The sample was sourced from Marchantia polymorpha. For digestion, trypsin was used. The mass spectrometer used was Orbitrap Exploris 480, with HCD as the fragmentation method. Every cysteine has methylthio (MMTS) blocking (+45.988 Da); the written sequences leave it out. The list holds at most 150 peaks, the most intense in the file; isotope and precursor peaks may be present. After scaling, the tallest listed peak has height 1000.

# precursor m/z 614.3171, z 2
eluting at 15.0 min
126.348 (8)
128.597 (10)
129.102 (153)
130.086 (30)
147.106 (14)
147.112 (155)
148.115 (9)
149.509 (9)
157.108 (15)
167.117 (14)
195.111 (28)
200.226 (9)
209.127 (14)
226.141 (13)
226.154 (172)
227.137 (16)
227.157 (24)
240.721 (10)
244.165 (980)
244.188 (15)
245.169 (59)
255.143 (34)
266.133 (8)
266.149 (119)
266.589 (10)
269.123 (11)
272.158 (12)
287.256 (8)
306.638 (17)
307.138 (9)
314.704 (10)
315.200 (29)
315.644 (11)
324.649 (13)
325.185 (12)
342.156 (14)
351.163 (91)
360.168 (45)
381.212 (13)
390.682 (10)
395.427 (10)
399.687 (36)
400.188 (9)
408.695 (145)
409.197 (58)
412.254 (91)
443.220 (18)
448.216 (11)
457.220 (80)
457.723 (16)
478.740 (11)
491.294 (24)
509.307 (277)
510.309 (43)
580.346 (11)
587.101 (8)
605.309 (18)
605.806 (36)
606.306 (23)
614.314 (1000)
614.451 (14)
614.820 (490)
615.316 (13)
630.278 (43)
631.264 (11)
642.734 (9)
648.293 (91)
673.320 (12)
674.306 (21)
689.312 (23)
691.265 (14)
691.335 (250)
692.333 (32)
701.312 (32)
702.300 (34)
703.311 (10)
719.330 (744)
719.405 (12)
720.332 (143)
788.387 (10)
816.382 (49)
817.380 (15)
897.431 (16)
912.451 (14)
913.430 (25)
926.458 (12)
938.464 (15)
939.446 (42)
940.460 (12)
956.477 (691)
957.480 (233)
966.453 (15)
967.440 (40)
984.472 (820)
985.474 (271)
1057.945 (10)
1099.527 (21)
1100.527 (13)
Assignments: 147.112 is y1, 244.165 is y2, 315.200 is y3, 412.254 is y4, 509.307 is y5, 580.346 is y6, 648.293 is b6, 324.649 is b6++, 719.330 is b7, 360.168 is b7++, 816.382 is b8, 408.695 is b8++, 913.430 is b9, 457.220 is b9++, 984.472 is b10, 129.102 is y1-H2O, 130.086 is y1-NH3, 226.154 is y2-H2O, 227.137 is y2-NH3, 325.185 is y7-H2O++, 269.123 is b2-NH3, 630.278 is b6-H2O, 631.264 is b6-NH3, 315.644 is b6-H2O++, 702.300 is b7-NH3, 351.163 is b7-H2O++, 399.687 is b8-H2O++, 448.216 is b9-H2O++, 966.453 is b10-H2O, 967.440 is b10-NH3, 691.335 is a7, 788.387 is a8, 956.477 is a10, 605.309 is p-H2O++, 605.806 is p-NH3++, 614.314 is p++, 167.117 is internal PP-CO, 195.111 is internal PP, 266.149 is internal APP, 148.115 is y1 13C, 227.157 is y2-H2O 13C, 245.169 is y2 13C, 400.188 is b8-H2O++ 13C, 409.197 is b8++ 13C, 457.723 is b9++ 13C, 510.309 is y5 13C, 606.306 is p-NH3++ 13C, 614.820 is p++ 13C, 692.333 is a7 13C, 720.332 is b7 13C, 817.380 is b8 13C, 957.480 is a10 13C, 985.474 is b10 13C
Candidates, best first:
1. RESTSSAPPAPK, 99%
Modified residues: none | Calculated monoisotopic mass: 1226.6255 Da | Bonds covered: 6 of 11 | Neutral mass: 1226.620 Da | Residues whose order the peaks leave open: R1-S6